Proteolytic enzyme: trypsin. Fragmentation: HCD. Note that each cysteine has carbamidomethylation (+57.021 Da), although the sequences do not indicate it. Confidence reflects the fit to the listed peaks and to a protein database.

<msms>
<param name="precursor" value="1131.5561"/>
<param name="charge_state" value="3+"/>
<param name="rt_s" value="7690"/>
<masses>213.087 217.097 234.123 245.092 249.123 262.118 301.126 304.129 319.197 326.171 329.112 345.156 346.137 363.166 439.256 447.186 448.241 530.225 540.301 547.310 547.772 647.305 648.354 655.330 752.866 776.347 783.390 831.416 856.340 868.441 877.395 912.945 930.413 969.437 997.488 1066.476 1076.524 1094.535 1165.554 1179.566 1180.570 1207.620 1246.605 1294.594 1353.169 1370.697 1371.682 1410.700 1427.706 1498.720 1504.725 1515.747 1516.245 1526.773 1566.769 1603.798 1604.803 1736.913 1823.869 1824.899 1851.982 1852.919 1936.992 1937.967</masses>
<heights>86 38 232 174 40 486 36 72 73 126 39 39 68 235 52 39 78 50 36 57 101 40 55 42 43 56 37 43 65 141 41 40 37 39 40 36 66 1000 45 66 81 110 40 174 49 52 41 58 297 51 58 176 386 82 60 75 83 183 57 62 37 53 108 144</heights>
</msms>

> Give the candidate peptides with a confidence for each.
NFTPDLLTDQTSAHDPLVGYIPEGYTVETAK, very strong

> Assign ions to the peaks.
* 1094.535 = y10
* 262.118 = b2
* 1516.245 = y28++ iso1
* 1427.706 = y13
* 363.166 = b3
* 234.123 = a2
* 1736.913 = y16
* 1515.747 = y28++
* 245.092 = b2-NH3
* 868.441 = y8
* 326.171 = PDL internal
* 1207.620 = y11
* 547.772 = y10++
* 213.087 = PD internal
* 1526.773 = y14
* 448.241 = y4
* 319.197 = y3
* 346.137 = b3-NH3
* 1076.524 = y10-H2O
* 547.310 = y5
* 648.354 = y6
* 439.256 = PDLL internal
* 1353.169 = y25++
* 655.330 = PDLLTD internal
* 997.488 = y9
* 1246.605 = b11
* 647.305 = PEGYTV internal
* 249.123 = FT internal
* 345.156 = b3-H2O
* 447.186 = PEGY internal
* 540.301 = PDLLT internal

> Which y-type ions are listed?
y3, y4, y5, y6, y8, y9, y10, y11, y13, y14, y16, y25 and y28.